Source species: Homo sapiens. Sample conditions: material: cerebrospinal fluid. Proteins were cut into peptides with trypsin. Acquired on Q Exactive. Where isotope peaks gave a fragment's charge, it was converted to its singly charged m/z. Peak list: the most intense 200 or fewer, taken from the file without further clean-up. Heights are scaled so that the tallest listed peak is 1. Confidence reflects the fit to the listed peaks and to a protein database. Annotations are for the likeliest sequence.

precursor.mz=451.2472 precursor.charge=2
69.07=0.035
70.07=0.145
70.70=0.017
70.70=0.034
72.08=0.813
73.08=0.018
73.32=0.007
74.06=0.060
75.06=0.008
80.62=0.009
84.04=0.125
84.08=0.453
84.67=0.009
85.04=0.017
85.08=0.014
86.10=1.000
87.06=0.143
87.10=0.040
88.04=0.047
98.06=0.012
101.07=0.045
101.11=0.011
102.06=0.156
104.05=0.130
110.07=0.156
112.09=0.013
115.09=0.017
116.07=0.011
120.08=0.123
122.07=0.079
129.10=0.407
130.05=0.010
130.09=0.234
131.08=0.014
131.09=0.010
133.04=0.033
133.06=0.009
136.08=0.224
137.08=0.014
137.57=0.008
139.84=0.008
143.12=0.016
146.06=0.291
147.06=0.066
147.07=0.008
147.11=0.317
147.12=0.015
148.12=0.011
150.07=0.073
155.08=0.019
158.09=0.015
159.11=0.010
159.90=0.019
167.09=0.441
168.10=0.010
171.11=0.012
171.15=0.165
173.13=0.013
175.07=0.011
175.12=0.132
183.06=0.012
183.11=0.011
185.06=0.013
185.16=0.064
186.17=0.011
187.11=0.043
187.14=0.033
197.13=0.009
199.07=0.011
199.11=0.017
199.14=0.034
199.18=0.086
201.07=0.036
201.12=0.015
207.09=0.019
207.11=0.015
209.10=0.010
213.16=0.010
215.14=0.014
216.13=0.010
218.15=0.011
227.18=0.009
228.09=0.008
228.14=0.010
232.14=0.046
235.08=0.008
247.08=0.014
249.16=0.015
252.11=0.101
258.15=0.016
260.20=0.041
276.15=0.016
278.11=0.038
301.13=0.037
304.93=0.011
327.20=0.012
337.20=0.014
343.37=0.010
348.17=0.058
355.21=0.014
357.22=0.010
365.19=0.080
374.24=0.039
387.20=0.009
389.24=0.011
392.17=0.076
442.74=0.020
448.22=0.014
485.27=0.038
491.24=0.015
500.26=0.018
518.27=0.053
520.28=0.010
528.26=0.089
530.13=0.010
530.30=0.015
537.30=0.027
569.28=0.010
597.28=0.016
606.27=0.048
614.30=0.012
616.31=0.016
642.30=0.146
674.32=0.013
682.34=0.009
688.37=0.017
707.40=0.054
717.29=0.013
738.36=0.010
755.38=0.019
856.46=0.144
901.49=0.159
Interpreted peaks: 86.10 (immonium L/I), 84.08 (immonium K-NH3), 167.09 (a1), 129.10 (y1-H2O), 147.11 (y1), 130.09 (y1-NH3), 136.08 (immonium Y), 901.49 (p), 110.07 (immonium H), 642.30 (b5), 87.06 (immonium N), 252.11 (b2), 528.26 (b4), 365.19 (b3), 707.40 (y6), 260.20 (y2), 87.10 (immonium L/I isotope), 374.24 (y3), 537.30 (y4), 442.74 (p-NH3++), 755.38 (b6), 500.26 (a4), 85.08 (immonium K-NH3 isotope), 448.22 (int GLYN), 337.20 (a3), 137.08 (immonium Y isotope), 148.12 (y1 isotope), 101.11 (immonium K), 168.10 (a1 isotope), 357.22 (y3-NH3), 520.28 (y4-NH3), 131.09 (y1-NH3 isotope), 738.36 (b6-NH3)
Matches:
1. [Carbamidomethyl]-HGLYNLK [50%]
2. H[Carbamidomethyl]GLYNLK [40%]
Protein: Insulin-like growth factor-binding protein 2 (IGFBP2, P18065)
Species: Homo sapiens